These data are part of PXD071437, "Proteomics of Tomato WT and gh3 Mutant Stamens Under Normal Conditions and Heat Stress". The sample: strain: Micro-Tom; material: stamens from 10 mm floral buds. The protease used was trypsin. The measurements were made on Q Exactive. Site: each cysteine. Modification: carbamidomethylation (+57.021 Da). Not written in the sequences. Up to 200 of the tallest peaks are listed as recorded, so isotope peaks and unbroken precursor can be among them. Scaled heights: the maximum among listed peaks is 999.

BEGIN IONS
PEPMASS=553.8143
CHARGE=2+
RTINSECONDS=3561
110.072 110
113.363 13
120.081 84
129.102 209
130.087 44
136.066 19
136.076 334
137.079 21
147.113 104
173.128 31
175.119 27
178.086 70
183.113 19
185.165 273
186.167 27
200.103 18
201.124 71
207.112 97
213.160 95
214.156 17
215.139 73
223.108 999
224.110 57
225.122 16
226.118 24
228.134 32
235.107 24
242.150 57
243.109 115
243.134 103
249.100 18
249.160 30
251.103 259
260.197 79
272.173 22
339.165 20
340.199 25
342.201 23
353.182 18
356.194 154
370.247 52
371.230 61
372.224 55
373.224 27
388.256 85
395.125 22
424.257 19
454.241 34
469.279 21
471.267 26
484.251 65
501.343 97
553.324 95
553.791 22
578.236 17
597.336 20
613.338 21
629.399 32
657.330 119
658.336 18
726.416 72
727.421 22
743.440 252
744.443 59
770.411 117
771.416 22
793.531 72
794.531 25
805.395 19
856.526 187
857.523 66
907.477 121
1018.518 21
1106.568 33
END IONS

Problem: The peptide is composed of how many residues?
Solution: Residue count: 9.

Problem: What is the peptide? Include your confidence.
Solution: SYINQLQLK (confident, 99%)

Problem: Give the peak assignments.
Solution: a2 (223.108), Imm-Y (136.076), b2 (251.103), y6 (743.440), y1-H2O (129.102), y7 (856.526), internal INQ (356.194), internal NQ (243.109), y1 (147.113), y4 (501.343), y3 (388.256), y2 (260.197), y6-NH3 (726.416), y7 isotope (857.523), internal NQLQ (484.251), y3-NH3 (371.230), y6 isotope (744.443), a2 isotope (224.110), internal QL (242.150), y6²⁺ (372.224), y3-H2O (370.247), y1-NH3 (130.087), internal IN (228.134), y5 (629.399), y6-NH3 isotope (727.421), internal INQL (469.279), Imm-Y isotope (137.079), internal QL-CO (214.156)